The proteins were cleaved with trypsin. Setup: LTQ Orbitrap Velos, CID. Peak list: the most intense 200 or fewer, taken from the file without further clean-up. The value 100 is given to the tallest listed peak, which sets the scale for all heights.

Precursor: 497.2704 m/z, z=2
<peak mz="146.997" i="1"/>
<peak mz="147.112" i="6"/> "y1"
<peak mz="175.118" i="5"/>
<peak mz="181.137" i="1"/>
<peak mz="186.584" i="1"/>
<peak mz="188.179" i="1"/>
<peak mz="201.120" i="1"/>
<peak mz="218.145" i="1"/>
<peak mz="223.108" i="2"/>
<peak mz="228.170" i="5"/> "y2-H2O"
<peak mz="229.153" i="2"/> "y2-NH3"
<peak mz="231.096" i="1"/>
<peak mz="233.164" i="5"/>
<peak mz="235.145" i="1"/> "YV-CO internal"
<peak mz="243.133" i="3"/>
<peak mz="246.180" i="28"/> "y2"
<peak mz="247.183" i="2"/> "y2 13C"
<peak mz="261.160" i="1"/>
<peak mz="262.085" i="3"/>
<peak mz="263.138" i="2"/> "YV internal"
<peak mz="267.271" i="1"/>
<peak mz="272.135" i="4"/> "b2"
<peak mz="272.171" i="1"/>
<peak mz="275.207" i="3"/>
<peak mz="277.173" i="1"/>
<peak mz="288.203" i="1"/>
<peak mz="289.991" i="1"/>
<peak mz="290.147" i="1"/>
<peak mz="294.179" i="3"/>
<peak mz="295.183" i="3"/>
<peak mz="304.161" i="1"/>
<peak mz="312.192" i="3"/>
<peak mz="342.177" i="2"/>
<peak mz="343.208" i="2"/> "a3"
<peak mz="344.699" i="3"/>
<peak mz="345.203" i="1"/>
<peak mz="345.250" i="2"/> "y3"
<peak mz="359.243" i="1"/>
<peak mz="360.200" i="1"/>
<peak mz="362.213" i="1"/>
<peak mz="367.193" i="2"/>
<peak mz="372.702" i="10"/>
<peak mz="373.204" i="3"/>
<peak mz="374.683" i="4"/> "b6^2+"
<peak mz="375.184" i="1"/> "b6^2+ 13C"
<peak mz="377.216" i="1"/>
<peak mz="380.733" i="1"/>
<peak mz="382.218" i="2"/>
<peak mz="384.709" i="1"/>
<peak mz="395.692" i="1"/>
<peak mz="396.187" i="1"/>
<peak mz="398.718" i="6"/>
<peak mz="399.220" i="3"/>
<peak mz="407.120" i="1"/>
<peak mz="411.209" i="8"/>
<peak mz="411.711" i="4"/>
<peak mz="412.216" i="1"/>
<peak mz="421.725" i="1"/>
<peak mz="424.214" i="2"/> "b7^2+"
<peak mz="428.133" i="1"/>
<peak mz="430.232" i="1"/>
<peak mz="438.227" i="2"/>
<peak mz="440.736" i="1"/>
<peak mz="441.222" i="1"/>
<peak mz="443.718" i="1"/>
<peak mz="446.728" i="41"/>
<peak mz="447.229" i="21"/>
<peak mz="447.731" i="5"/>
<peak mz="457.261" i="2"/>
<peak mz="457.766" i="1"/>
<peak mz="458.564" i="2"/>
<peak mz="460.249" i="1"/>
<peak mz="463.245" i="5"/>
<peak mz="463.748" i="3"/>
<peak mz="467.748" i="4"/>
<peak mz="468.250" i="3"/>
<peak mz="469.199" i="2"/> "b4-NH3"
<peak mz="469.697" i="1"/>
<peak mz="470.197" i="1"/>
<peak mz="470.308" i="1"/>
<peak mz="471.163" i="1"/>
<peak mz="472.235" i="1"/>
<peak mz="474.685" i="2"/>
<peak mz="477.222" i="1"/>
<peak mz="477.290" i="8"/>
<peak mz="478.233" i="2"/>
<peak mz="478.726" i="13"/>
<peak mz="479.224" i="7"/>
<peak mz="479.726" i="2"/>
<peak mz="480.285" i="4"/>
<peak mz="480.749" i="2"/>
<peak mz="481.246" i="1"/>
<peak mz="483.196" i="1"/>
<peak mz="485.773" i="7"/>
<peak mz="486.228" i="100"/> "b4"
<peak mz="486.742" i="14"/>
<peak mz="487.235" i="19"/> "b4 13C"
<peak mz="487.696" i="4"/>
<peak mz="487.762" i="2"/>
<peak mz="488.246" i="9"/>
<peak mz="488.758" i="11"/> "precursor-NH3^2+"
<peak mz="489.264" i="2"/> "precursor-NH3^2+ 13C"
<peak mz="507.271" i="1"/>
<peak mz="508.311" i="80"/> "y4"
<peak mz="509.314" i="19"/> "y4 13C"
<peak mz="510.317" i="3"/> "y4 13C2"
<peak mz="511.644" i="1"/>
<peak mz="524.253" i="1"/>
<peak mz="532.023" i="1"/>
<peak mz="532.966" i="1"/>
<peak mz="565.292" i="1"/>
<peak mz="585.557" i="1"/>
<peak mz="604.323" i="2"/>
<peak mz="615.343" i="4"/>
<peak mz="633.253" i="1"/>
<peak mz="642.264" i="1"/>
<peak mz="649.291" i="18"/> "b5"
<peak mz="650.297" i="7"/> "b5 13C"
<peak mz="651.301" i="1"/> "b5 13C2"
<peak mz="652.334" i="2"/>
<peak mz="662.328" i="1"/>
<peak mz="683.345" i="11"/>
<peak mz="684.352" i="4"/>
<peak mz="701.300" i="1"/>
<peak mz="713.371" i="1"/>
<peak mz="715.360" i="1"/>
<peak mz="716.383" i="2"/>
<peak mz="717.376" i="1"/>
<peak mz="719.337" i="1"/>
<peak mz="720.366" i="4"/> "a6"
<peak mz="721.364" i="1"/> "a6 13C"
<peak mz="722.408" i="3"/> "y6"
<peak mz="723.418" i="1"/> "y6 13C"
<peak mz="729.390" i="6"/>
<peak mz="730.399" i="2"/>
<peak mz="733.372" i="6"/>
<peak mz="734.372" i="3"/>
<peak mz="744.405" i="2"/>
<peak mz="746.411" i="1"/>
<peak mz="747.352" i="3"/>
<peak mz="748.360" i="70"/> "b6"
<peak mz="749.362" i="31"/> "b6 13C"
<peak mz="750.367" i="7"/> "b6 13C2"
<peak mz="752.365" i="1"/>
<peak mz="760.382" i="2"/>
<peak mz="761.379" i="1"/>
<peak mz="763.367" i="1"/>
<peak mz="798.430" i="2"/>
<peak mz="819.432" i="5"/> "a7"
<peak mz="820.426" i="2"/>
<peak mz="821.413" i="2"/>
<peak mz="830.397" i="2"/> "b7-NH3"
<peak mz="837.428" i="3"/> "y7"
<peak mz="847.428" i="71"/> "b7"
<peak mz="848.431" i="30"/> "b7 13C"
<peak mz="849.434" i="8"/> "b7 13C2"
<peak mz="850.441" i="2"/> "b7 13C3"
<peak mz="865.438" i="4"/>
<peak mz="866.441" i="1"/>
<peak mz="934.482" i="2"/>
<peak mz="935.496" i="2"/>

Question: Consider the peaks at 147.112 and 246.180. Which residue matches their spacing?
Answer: A gap of 99.068 fits valine (V), residue mass 99.068.

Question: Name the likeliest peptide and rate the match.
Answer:
1. RDVDYVVK	very strong, 99%